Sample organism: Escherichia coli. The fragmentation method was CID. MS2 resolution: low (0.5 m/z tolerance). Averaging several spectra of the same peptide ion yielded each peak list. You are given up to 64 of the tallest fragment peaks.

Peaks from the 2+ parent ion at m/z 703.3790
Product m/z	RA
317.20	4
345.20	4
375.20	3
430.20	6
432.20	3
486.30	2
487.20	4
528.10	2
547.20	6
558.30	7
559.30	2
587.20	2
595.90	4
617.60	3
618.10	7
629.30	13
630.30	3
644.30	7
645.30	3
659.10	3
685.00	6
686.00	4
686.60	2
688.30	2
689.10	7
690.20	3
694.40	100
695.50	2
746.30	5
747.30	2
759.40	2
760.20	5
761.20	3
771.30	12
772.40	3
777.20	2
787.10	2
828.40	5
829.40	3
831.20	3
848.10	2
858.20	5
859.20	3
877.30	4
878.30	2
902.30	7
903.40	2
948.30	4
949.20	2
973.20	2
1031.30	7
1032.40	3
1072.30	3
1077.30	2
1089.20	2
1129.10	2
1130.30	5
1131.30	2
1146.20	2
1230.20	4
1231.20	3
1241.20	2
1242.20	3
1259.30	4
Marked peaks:
- 317.20: y3
- 430.20: y4
- 558.30: y5
- 629.30: y6
- 771.30: y8
- 902.30: y9
- 1031.30: y10
- 375.20: b3
- 777.20: b7
- 848.10: b8
- 487.20: b4-NH3
- 618.10: b5-NH3
- 688.30: b6-H2O
- 689.10: b6-NH3
- 760.20: b7-NH3
- 831.20: b8-NH3
- 1072.30: b10-NH3
- 694.40: precursor-H2O++
- 559.30: y5 isotope
- 630.30: y6 isotope
- 690.20: b6-NH3 isotope
- 761.20: b7-NH3 isotope
- 772.40: y8 isotope
- 903.40: y9 isotope
- 1032.40: y10 isotope
Possible sequences:
1. QFVEMAAAQLGIK, probability 0.99
Mods: none
Molecular formula: C63H104N16O18S
Explained intensity: 62%